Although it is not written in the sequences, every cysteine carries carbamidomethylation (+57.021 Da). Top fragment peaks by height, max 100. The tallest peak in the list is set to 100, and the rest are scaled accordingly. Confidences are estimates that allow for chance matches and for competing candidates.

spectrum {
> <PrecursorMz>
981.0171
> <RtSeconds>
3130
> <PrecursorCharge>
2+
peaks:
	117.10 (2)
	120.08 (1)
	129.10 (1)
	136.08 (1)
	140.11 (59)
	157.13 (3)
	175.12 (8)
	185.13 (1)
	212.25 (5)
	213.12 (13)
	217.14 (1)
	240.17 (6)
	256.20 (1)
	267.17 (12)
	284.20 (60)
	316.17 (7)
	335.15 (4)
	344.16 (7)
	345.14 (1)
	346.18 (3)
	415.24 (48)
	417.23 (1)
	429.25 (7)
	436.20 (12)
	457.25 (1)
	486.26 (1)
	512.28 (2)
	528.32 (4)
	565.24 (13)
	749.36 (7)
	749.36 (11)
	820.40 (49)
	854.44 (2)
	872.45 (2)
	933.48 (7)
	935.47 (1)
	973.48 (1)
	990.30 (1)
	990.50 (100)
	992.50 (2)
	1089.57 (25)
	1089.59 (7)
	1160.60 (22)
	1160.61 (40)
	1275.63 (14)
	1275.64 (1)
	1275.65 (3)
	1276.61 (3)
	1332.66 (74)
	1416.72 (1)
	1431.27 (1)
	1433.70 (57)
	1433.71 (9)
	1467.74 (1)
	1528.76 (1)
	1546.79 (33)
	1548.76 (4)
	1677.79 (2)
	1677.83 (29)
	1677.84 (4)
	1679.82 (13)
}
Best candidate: VK(prop)MLTGDAVGIAK(prop)ETCR (0.90)
Modifications: propionylation on K2 and propionylation on K13; Matched intensity: 76%; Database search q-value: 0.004; From protein: Plasma membrane ATPase 1 (PMA1, P05030); Protein positions: 554-570; Species: Saccharomyces cerevisiae; Order not fixed by the main ion series: V1-K2
Peak assignments:
  175.12 y1
  335.15 y2
  436.20 y3
  565.24 y4
  749.36 y5
  820.40 y6
  933.48 y7
  990.50 y8
  1089.57 y9
  1160.61 y10
  1275.64 y11
  1332.66 y12
  1433.70 y13
  1546.79 y14
  1677.83 y15
  284.20 b2
  415.24 b3
  528.32 b4
  872.45 b8
  973.48 y8-NH3
  267.17 b2-NH3
  854.44 b8-H2O
  256.20 a2
  157.13 int(IA-CO)
  185.13 int(IA)
  316.17 int(K(prop)M)
  345.14 int(TGDA)
  346.18 int(MLT)
  429.25 int(K(prop)ML)
  486.26 int(AK(prop)ET)

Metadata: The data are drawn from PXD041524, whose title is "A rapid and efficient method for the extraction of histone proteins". The biological source of the sample is Saccharomyces cerevisiae. Enzymatic digestion was performed using trypsin. Run on Q Exactive HF.